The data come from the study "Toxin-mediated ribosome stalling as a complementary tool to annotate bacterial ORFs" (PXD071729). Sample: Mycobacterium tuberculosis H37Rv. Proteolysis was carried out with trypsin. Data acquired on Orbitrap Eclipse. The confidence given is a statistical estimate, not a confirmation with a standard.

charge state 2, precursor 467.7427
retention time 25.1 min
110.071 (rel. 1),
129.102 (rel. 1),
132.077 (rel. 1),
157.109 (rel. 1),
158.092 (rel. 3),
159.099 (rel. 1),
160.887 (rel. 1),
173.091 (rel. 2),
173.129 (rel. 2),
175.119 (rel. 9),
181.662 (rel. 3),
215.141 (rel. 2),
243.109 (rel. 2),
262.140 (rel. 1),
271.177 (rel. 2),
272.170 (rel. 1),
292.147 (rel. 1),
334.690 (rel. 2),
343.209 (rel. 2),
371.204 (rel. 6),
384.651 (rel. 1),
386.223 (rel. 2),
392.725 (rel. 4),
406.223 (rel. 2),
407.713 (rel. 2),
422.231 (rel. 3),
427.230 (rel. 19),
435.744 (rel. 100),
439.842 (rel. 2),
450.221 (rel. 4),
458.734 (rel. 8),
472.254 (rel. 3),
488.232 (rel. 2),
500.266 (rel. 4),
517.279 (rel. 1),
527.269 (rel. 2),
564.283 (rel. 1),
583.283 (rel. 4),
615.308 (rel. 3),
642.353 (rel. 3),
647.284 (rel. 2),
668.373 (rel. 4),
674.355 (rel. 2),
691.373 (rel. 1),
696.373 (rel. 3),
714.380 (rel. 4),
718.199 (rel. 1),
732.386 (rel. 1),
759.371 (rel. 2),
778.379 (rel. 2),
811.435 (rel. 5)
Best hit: RVDEM[Oxidation]IR (90%)
Mods: oxidation on M5
Error: +0.7 ppm
Matched intensity: 62%
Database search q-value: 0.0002
Order taken from the database: V2-D3, E4-M5
Annotated peaks:
y(1): 175.119
y(4): 564.283
y(6): 778.379
b(3): 371.204
b(5): 647.284
y(1)-H2O: 157.109
y(1)-NH3: 158.092
y(2)-NH3: 271.177
y(5)-CH4SO: 615.308
y(6)-CH4SO: 714.380
b(5)-CH4SO: 583.283
b(6)-CH4SO: 696.373
a(3): 343.209
prec-CH4SO++: 435.744
prec-H2O++: 458.734